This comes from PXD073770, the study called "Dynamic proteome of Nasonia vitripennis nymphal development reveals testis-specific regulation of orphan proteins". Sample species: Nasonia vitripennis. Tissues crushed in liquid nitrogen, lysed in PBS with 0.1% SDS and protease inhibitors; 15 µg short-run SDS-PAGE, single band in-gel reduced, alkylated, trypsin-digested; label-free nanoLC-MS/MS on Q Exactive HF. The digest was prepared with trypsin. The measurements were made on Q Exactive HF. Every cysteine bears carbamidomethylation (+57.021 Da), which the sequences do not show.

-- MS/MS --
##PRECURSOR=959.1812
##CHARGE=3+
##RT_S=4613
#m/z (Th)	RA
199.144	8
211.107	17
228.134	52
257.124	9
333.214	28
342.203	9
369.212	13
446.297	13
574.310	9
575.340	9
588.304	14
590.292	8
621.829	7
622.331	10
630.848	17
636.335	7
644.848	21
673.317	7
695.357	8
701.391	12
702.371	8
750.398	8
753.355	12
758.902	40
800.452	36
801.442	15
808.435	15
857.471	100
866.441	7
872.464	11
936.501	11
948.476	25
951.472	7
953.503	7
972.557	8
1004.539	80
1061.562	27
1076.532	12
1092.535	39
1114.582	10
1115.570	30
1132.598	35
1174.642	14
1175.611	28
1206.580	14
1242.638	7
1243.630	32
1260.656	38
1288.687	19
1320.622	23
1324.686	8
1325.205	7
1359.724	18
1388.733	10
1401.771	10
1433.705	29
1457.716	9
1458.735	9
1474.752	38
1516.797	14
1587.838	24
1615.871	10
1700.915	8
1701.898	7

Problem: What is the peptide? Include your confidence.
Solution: VQSDKDKFQVIIDVQQFGPQEISVK
Assignment confidence: secure

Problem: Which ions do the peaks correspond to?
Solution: y3 = 333.21 | y4 = 446.30 | y5 = 575.34 | y7 = 800.45 | y8 = 857.47 | y9 = 1004.54 | y10 = 1132.60 | y11 = 1260.66 | y12 = 1359.72 | y13 = 1474.75 | y14 = 1587.84 | y15 = 1700.92 | y23^2+ = 1324.69 | y24^2+ = 1388.73 | b2 = 228.13 | b6 = 673.32 | b8 = 948.48 | b9 = 1076.53 | b10 = 1175.61 | b10^2+ = 588.30 | b11 = 1288.69 | b11^2+ = 644.85 | b12 = 1401.77 | b12^2+ = 701.39 | b13 = 1516.80 | b13^2+ = 758.90 | b14 = 1615.87 | b14^2+ = 808.44 | b15^2+ = 872.46 | b16^2+ = 936.50 | y10-H2O = 1114.58 | y10-NH3 = 1115.57 | y11-H2O = 1242.64 | y11-NH3 = 1243.63 | y11-H2O^2+ = 621.83 | y13-NH3 = 1457.72 | b2-NH3 = 211.11 | b11-NH3^2+ = 636.34 | b13-NH3^2+ = 750.40 | precursor-NH3^3+ = 953.50 | QQ internal = 257.12 | IID internal = 342.20 | y11-H2O^2+ isotope = 622.33

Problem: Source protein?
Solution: SHSP domain-containing protein (100114572, A0A7M7QS06), residues 64 to 88.

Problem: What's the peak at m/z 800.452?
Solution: The ion y7 accounts for m/z 800.452: the last 7 residues (PQEISVK), charge 1+.

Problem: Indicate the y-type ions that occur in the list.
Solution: y3, y4, y5, y7, y8, y9, y10, y11, y12, y13, y14, y15, y23 and y24.

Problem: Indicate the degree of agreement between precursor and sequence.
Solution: Calc. m/z 959.1782, error +3.1 ppm.